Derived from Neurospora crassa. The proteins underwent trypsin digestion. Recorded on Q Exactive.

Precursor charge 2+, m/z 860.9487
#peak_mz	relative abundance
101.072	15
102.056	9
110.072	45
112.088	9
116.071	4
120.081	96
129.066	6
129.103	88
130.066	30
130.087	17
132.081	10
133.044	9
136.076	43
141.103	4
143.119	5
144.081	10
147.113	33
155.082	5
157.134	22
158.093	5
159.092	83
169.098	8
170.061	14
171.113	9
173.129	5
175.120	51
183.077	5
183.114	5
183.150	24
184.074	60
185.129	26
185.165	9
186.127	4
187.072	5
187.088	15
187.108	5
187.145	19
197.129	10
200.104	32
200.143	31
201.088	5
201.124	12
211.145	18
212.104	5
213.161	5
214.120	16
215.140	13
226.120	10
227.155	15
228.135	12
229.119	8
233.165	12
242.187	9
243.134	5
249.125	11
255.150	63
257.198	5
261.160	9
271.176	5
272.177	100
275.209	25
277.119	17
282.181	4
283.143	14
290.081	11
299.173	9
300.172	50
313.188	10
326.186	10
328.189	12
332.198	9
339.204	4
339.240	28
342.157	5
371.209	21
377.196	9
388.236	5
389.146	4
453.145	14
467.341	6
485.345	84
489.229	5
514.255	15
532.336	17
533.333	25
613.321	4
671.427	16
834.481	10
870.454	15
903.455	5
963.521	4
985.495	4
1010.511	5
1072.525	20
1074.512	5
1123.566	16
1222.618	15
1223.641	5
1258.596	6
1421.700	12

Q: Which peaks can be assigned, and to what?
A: 147.113 y1 | 275.209 y2 | 485.345 y4 | 671.427 y5 | 834.481 y6 | 963.521 y7 | 1123.566 y8 | 1222.618 y9 | 1421.700 y11 | 300.172 b2 | 371.209 b3 | 129.103 y1-H2O | 130.087 y1-NH3 | 257.198 y2-H2O | 272.177 a2 | 299.173 AQV internal | 313.188 LAQ internal | 339.240 PLK internal | 453.145 C[Carbamidomethyl]EY internal | 101.072 immonium Q | 102.056 immonium E | 133.044 immonium C(cam) | 136.076 immonium Y | 159.092 immonium W

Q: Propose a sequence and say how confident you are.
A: WLAQVC[Carbamidomethyl]EYWPLKK
Confidence in the match: 0.99

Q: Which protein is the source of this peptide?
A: Siroheme synthase (NCU00602, Q7SI49), residues 259 to 271.